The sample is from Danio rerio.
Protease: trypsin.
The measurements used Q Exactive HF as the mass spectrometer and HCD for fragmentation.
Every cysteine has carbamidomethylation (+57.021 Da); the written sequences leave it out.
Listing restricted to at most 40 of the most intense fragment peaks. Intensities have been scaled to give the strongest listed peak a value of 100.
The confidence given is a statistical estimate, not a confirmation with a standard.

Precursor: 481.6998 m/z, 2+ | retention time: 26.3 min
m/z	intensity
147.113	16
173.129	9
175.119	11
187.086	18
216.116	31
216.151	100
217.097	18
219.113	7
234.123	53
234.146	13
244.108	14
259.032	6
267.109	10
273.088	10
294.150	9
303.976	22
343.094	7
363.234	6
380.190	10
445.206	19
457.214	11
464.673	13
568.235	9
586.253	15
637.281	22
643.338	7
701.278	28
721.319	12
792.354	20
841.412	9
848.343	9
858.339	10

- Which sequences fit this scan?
  NFDEYM(ox)K
How sure: 99%

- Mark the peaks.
  147.113 y_1, 234.123 a_2, 244.108 b_2-18, 294.150 y_2, 457.214 y_3, 568.235 y_4-18, 586.253 y_4, 637.281 y_5-64, 701.278 y_5, 848.343 y_6

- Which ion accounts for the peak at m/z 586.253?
  m/z 586.253 corresponds to y_4, i.e. the last 4 residues (EYMK), charge 1+.

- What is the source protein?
  Fatty acid binding protein 11a (fabp4a, Q66I80), residues 16 to 22 (not unique: other genes encoding it, 4).